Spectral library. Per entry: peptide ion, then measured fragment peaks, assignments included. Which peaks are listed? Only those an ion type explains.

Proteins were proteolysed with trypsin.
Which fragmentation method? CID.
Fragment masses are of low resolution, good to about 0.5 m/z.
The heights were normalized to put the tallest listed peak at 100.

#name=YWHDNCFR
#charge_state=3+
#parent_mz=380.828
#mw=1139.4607
135.98  14.6 <immonium Y>
301.81  77.5 <b4^2>
322.09  19.5 <y2>
358.59  15.0 <b5^2>
375.05  19.8 <precursor-H2O^3>
396.25  31.5 <y6^2>
425.08  18.2 <y3>
489.26  100.0 <y7^2>
539.22  14.4 <y4>
Conf.: very high, 98%